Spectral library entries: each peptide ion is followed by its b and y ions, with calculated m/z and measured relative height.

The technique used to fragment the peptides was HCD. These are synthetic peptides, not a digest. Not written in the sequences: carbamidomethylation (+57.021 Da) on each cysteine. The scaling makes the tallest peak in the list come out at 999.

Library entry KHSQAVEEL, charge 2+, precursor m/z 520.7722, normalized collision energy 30
132.10;619 "y1"
261.14;120 "y2"
266.16;230 "b2"
326.18;110 "b6++"
390.19;120 "y3"
390.70;330 "b7++"
455.22;999 "b8++"
481.25;60 "b4"
552.29;230 "b5"
651.36;659 "b6"
780.40;779 "b7"
909.44;609 "b8"

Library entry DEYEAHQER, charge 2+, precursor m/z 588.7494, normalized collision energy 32
175.12;220 "y1"
245.08;679 "b2"
285.14;100 "y4++"
304.16;180 "y2"
320.66;160 "y5++"
385.18;100 "y6++"
408.14;190 "b3"
432.22;360 "y3"
466.71;829 "y7++"
531.24;210 "y8++"
537.18;100 "b4"
569.28;659 "y4"
608.22;40 "b5"
640.32;999 "y5"
745.28;60 "b6"
769.36;669 "y6"
873.34;40 "b7"
932.42;500 "y7"
1002.38;30 "b8"
1061.46;30 "y8"

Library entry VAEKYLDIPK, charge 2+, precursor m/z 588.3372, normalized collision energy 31
147.11;470 "y1"
171.11;220 "b2"
244.17;999 "y2"
300.16;60 "b3"
357.25;250 "y3"
428.25;50 "b4"
438.76;90 "y7++"
472.28;80 "y4"
503.28;180 "y8++"
538.80;290 "y9++"
585.36;60 "y5"
591.31;60 "b5"
704.40;80 "b6"
748.42;320 "y6"
819.42;290 "b7"
876.52;90 "y7"
932.51;280 "b8"
1005.56;200 "y8"

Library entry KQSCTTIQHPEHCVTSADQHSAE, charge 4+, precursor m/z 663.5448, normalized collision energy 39
148.06;999 "y1"
219.10;193 "y2"
257.16;290 "b2"
344.19;129 "b3"
353.66;64 "b6++"
379.16;64 "y7++"
443.19;934 "y4"
474.23;161 "b8++"
483.23;290 "b12+++"
504.22;129 "b4"
536.57;161 "b13+++"
542.76;322 "b9++"
571.25;258 "y5"
605.27;258 "b5"
655.81;451 "b11++"
671.28;161 "y12++"
686.27;226 "y6"
694.31;97 "b18+++"
706.32;483 "b6"
724.34;934 "b12++"
757.31;290 "y7"
804.36;161 "b13++"
819.40;322 "b7"
844.34;290 "y8"
945.39;419 "y9"
947.46;354 "b8"
1084.52;258 "b9"
1154.49;161 "y20++"

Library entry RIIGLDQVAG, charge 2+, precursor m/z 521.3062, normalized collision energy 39
147.08;250 "y2"
246.14;20 "y3"
270.19;60 "b2"
277.19;30 "b5++"
334.71;60 "b6++"
383.28;170 "b3"
440.30;210 "b4"
553.38;350 "b5"
668.41;999 "b6"
796.47;969 "b7"
895.54;70 "b8"

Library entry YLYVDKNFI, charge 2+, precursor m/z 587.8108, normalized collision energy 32
132.10;160 "y1"
261.16;10 "y4++"
277.15;999 "b2"
279.17;90 "y2"
393.21;40 "y3"
440.22;220 "b3"
521.31;210 "y4"
539.29;20 "b4"
636.34;480 "y5"
654.31;20 "b5"
735.40;330 "y6"
782.41;30 "b6"
896.45;130 "b7"
898.47;549 "y7"
1011.55;60 "y8"
1043.52;50 "b8"

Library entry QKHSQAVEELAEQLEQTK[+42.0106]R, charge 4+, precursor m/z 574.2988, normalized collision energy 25
175.12;50 "y1"
223.64;10 "y3++"
287.67;30 "y4++"
345.22;60 "y2"
352.19;40 "y5++"
390.21;20 "b7++"
407.88;60 "b11+++"
408.73;70 "y6++"
446.27;200 "y3"
450.89;100 "b12+++"
454.73;10 "b8++"
472.76;30 "y7++"
493.58;60 "b13+++"
519.25;140 "b9++"
531.27;30 "b14+++"
537.28;10 "y8++"
574.33;999 "y4"
575.80;300 "b10++"
611.31;460 "b11++"
675.84;370 "b12++"
703.37;579 "y5"
739.87;789 "b13++"
779.42;30 "b7"
796.41;210 "b14++"
816.46;250 "y6"
860.93;50 "b15++"
924.96;10 "b16++"
944.52;30 "y7"
1037.50;10 "b9"

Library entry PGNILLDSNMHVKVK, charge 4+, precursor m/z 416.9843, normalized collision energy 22
147.11;40 "y1"
246.18;30 "y2"
269.12;130 "b3"
374.28;20 "y3"
382.21;519 "b4"
390.88;50 "y10+++"
428.25;20 "y7++"
471.76;190 "y8++"
473.34;20 "y4"
495.29;180 "b5"
529.28;569 "y9++"
585.82;999 "y10++"
610.40;30 "y5"
642.36;20 "y11++"
741.44;10 "y6"
942.52;10 "y8"